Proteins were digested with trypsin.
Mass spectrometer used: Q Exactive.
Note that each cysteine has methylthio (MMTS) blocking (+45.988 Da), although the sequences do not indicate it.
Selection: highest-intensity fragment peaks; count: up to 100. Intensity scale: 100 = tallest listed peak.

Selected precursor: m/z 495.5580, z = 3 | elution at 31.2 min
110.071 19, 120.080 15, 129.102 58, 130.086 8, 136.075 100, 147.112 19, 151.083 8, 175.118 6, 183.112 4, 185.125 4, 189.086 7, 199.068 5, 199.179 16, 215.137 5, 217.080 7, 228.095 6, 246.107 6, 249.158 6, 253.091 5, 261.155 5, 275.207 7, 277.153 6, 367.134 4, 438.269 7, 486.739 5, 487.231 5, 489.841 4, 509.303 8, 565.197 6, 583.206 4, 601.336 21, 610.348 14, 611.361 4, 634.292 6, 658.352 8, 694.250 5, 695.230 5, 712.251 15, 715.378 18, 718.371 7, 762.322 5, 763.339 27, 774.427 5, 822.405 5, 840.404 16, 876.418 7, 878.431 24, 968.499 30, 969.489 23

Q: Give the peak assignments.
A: 147.112 -> y1 +K | 275.207 -> y2 +K | 438.269 -> y3 +Y | 509.303 -> y4 +A | 610.348 -> y5 +T | 253.091 -> b2 +HD | 367.134 -> b3 +N | 583.206 -> b5 +ES | 712.251 -> b6 +E | 129.102 -> y1-H2O | 130.086 -> y1-NH3 | 486.739 -> y8-NH3^2 | 565.197 -> b5-H2O | 695.230 -> b6-NH3 | 110.071 -> immonium H | 136.075 -> immonium Y

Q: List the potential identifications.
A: HDNESEYTAYKK
Confidence in the match: high

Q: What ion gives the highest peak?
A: Assignment for m/z 136.075: immonium Y, i.e. the immonium ion of tyrosine.

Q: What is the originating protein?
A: Zinc-regulated protein 8 (ZRG8, P40021), residues 139 to 150.